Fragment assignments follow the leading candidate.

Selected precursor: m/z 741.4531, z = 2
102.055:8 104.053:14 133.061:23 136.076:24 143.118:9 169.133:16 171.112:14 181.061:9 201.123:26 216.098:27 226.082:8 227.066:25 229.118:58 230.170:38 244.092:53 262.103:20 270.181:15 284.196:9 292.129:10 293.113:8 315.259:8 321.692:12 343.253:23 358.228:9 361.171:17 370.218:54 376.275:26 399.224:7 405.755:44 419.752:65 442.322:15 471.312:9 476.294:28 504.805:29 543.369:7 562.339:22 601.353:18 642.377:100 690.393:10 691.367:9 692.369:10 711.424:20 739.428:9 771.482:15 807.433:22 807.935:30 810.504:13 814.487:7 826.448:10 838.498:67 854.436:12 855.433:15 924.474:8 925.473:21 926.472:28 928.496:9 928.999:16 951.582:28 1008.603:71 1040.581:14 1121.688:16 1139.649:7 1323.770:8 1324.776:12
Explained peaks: 376.275: y1, 711.424: y4, 826.448: y5, 1040.581: y7, 1139.649: y8, 343.253: b1, 442.322: b2, 543.369: b3, 771.482: b5, 315.259: a1, 230.170: intact tag
Possible peptides:
1. (+229.16)-LVTLDSFTK(+229.16) - probable, 90%
Chemical formula: C63[13C]8H118N12[15N]2O19
Error: +0.7 ppm
Bond coverage: 6 of 8
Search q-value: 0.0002
Observed mass: 1480.892 Da

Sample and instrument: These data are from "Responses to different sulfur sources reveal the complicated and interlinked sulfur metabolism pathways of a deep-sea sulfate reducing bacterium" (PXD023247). Biological source: Oceanidesulfovibrio marinus. The protease used was trypsin. MS2 spectra: HCD, acquired on Q Exactive Plus.